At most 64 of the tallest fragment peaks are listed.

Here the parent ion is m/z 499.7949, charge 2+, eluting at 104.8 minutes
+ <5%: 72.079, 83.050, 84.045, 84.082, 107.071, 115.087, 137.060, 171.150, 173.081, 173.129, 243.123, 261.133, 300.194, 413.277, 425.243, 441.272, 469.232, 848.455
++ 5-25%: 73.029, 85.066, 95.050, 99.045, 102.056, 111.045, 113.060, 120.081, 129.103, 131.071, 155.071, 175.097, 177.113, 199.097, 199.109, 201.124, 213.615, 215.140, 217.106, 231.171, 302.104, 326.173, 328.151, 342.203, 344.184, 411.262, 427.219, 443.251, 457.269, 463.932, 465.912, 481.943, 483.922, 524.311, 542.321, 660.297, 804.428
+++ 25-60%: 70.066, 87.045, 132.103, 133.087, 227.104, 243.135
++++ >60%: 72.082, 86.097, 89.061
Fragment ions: y1 132.103, y2 231.171, y4 457.269, b2 243.135, b3 342.203, b4 441.272, b5 542.321, b5-H2O 524.311, a2 215.140, a4 413.277, int(VVT) 300.194, int(PEV) 326.173, int(TPE) 328.151, int(VTPE) 427.219, imm(P) 70.066, imm(V) 72.082, imm(E-H2O) 84.045, imm(L/I) 86.097, imm(E) 102.056
Proposed sequence: LEVVTPEVL (almost certain, 99%)
Mods: none
Theoretical neutral mass: 997.5696 Da
Share of listed intensity explained: 45%
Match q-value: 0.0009
From protein: DDB1- and CUL4-associated factor 10 (DCAF10, Q5QP82)
Neutral mass: 997.575 Da
Stretches of unproven order: L1-E2, P6-E7

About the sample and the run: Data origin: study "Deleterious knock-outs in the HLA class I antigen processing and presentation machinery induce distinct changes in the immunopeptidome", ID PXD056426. Sample source (organism): Homo sapiens. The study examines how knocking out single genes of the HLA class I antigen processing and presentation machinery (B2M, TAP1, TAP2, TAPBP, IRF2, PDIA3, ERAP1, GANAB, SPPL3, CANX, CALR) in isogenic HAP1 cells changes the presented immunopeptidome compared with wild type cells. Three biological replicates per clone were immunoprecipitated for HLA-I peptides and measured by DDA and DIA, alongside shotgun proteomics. Recorded for this sample: strain: HAP1; material: cultured cells; extract: HLA class I immunopeptides (W6/32 immunoprecipitation). No protease was used to prepare these peptides. Fragmentation: HCD; instrument: Q Exactive HF.